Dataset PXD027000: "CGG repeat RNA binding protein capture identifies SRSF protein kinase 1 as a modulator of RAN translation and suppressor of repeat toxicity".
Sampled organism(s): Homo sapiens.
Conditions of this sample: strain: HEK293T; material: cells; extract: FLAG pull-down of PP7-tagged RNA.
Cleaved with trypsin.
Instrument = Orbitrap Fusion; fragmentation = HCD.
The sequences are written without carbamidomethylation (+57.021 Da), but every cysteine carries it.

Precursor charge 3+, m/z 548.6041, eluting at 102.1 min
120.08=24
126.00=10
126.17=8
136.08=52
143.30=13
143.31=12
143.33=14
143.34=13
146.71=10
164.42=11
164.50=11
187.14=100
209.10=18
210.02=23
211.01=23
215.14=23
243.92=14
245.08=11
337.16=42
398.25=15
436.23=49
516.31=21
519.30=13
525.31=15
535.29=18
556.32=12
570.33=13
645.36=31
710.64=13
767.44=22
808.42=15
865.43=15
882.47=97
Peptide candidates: {"AHQVVEDGYEFFAK[Label:2H(4)]": "99%"}
Modified residues: a SILAC label on K14
Theoretical neutral mass: 1642.7929 Da
Mass error: -1.5 ppm
Explained intensity: 36%
Bonds covered: 8 of 13
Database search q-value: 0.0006
Order not shown by the fragments: A1-H2, E6-D7, F11-K14
Peak assignments: 516.31 (y(4)), 645.36 (y(5)), 808.42 (y(6)), 865.43 (y(7)), 209.10 (b(2)), 337.16 (b(3)), 436.23 (b(4)), 535.29 (b(5)), 120.08 (imm(F)), 136.08 (imm(Y))